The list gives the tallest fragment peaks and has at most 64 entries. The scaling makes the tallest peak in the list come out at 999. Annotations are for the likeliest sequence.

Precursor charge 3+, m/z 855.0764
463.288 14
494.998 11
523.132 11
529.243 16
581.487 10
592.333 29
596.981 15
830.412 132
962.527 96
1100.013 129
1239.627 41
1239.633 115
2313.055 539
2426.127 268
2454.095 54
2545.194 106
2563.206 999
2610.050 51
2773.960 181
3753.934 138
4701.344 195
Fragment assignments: 463.288 -> y4 | 592.333 -> y5 | 962.527 -> y8 | 1239.627 -> y10 | 2313.055 -> y19 | 2426.127 -> y20 | 529.243 -> b4 | 830.412 -> b7 | 2563.206 -> prec
Peptide: HLDYSTLSYEDNYEQIETSKK - highly likely, 90%
Modified residues: none
Elemental formula: C112H167N27O42
Explained intensity: 68%
From protein: Polysaccharide deacetylase (CD630_13190, Q18BI3)
Location: 124-144
Residues whose order the peaks leave open: D3-Y4, S5-L7, S8-D11, N12-Y13, E14-I16, T18-K21

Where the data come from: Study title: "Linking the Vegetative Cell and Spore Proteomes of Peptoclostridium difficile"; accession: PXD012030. The specimen is from Clostridioides difficile 630. Conditions of this sample: strain: 630; method: 15N metabolic labelling; ZIC-HILIC fractionation; nanoLC FT-ICR MS/MS. The enzyme used for digestion was trypsin.